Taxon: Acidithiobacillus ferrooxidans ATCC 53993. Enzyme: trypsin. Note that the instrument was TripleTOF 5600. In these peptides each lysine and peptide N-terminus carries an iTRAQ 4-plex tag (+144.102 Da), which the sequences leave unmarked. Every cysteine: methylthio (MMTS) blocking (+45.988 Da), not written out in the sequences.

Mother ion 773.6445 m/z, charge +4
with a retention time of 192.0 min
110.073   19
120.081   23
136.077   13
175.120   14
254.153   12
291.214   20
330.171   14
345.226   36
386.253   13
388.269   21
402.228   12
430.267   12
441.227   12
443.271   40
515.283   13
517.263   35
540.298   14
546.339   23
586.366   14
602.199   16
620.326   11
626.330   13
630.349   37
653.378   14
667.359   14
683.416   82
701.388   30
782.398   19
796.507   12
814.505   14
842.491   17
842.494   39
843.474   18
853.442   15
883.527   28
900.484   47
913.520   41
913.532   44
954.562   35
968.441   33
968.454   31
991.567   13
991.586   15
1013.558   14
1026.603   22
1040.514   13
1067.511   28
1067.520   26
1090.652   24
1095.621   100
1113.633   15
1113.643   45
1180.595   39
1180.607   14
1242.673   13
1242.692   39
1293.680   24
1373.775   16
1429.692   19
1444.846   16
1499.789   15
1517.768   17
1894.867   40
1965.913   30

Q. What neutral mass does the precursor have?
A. Taking the proton mass 1.00728 off the m/z and then multiplying by 4 gives 3090.549 Da.

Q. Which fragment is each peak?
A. y1 = 175.120, y3 = 345.226, y5 = 517.263, y6 = 630.349, y7 = 701.388, y9 = 843.474, y10 = 900.484, y11 = 1013.558, b3 = 386.253, b4 = 443.271, b6 = 667.359, b7 = 782.398, b8 = 853.442, b9 = 968.454, b10 = 1067.520, b11 = 1180.607, b12 = 1293.680, b14 = 1517.768, b17 = 1894.867, b18 = 1965.913, b14-H2O = 1499.789, imm(H) = 110.073

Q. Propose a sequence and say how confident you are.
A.
#1 GLAGHSDADVLLHSICDALLGAAALGDIGR: near certain, 99%

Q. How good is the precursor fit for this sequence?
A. Compared with the calculated m/z (773.6501), the error amounts to -7.2 ppm.

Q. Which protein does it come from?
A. 2-C-methyl-D-erythritol 2,4-cyclodiphosphate synthase (ispF, A0A2W1KTH7), residues 32 to 61.